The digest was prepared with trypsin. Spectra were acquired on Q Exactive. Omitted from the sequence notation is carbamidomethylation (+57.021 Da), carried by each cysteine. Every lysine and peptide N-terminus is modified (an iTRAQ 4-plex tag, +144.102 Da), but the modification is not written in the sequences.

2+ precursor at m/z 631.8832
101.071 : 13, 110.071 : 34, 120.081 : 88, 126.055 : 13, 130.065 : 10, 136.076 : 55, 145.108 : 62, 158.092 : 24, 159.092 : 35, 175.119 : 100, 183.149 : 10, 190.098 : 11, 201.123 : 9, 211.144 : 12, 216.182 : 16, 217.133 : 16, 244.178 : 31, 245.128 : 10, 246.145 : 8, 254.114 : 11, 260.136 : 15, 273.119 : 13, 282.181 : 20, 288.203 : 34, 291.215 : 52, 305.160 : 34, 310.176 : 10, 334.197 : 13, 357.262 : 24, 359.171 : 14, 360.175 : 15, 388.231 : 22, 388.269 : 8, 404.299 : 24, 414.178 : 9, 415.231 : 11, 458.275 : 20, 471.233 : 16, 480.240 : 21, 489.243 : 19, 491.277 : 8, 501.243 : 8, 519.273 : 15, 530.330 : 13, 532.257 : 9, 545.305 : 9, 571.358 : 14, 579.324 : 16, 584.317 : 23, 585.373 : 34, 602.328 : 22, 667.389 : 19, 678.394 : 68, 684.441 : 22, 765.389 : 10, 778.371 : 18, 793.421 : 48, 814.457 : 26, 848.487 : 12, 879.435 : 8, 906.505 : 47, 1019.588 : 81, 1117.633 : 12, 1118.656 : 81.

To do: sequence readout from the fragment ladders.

The precursor, m/z 631.8832 with charge state 2+, has neutral mass 1261.752 Da.

The y-ion series, read from the C-terminus, with a start of 19.018 (water plus a proton):
y1 175.119: +156.101 = R
y ion 579.324: +404.205 = an unresolved gap
y ion 678.394: +99.070 = V
y ion 793.421: +115.027 = D
y ion 906.505: +113.084 = L/I
y ion 1019.588: +113.083 = L/I
Remaining mass between the last y ion and MH+: 243.17 = V with the terminal +144.10

b series, read from the N-terminus, beginning at a proton (1.007):
b1 244.178: +243.171 = V with the terminal +144.10
b2 357.262: +113.084 = L/I
b4 585.373: +228.111 = tentatively D + L/I, or E + V, or M + P, order unknown
b5 684.441: +99.068 = V

Sequence with mass gaps: VLLDV{404.205}R. L = Leu or Ile.

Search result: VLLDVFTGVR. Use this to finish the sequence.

FTGV weighs 404.206, for the gap of 404.205.
Peptide mass: 1261.752 Da (calculated).

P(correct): 99%
Matched peaks:
m/z 120.081: immonium F
m/z 145.108: intact tag
m/z 158.092: y1-NH3
m/z 175.119: y1
m/z 216.182: a1
m/z 244.178: b1
m/z 357.262: b2
m/z 415.231: y4-NH3
m/z 579.324: y5
m/z 585.373: b4
m/z 678.394: y6
m/z 684.441: b5
m/z 793.421: y7
m/z 906.505: y8
m/z 1019.588: y9